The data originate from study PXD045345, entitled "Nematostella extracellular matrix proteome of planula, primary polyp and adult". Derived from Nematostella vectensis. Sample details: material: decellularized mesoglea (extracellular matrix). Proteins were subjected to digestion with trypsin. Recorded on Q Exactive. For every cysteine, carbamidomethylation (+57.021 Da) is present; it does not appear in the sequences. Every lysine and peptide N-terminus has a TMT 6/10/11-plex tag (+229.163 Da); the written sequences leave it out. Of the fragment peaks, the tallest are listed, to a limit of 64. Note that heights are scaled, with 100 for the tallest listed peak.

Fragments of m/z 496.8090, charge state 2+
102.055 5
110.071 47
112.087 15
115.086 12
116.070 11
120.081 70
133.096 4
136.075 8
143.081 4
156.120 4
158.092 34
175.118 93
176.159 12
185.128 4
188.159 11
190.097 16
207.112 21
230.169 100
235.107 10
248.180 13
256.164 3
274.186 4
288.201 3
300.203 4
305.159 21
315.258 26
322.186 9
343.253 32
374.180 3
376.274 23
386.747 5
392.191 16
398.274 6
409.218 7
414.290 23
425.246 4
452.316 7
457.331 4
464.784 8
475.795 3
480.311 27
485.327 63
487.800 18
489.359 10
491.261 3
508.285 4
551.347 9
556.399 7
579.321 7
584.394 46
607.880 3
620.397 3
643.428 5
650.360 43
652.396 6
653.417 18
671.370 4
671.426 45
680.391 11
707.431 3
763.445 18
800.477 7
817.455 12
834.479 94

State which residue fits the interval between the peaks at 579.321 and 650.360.
The observed gap, 71.039, agrees with the residue mass of alanine (A), 71.037.

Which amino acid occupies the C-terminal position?
R = arginine.

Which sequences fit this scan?
LAAVSFR
ID confidence: 0.99

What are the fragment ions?
- y_1, 175.118
- y_2, 322.186
- y_3, 409.218
- y_4, 508.285
- y_5, 579.321
- y_6, 650.360
- b_1, 343.253
- b_2, 414.290
- b_3, 485.327
- b_4, 584.394
- b_5, 671.426
- y_1-NH3, 158.092
- y_2-NH3, 305.159
- y_3-NH3, 392.191
- y_4-NH3, 491.261
- b_5-H2O, 653.417
- b_6-H2O, 800.477
- a_1, 315.258
- a_3, 457.331
- a_4, 556.399
- a_5, 643.428
- p-H2O 2+, 487.800
- internal AA-CO, 115.086
- internal AA, 143.081
- internal SF-CO, 207.112
- internal SF, 235.107
- immonium R-NH3, 112.087
- immonium F, 120.081
- cleaved tag, 230.169